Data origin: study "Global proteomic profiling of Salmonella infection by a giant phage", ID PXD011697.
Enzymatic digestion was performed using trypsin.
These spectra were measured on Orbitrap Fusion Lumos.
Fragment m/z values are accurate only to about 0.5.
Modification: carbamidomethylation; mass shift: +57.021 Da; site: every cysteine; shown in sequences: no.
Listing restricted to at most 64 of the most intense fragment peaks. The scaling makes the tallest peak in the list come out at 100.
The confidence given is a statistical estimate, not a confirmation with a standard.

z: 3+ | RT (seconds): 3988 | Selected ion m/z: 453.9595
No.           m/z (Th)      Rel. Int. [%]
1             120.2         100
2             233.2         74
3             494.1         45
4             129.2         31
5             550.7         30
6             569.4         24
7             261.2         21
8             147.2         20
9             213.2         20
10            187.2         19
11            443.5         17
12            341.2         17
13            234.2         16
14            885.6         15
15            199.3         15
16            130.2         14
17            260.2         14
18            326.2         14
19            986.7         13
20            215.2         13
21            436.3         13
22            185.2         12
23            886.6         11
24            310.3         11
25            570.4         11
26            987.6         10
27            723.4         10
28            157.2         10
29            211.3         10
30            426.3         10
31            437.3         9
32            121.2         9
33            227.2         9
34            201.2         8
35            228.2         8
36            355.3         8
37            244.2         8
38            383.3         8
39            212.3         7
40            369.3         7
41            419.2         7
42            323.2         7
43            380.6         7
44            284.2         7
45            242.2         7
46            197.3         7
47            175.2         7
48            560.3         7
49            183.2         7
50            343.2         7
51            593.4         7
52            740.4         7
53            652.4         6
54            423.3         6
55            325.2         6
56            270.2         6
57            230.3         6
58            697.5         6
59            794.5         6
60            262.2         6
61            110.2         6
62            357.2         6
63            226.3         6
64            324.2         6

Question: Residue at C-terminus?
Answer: Lysine, symbol K.

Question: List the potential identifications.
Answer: FIITSTKPLVLK
Reliability: very strong
Could also be: none found

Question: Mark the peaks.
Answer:
* 120.2 = Imm-F
* 233.2 = a2
* 494.1 = y9++
* 129.2 = y1-H2O
* 550.7 = y10++ or b10++
* 569.4 = y5
* 261.2 = b2
* 147.2 = y1
* 443.5 = y8++
* 341.2 = y3-H2O or y6-NH3++
* 885.6 = y8
* 260.2 = y2
* 986.7 = y9
* 570.4 = y5 13C
* 987.6 = y9 13C
* 323.2 = b6-H2O++
* 242.2 = y2-H2O
* 697.5 = y6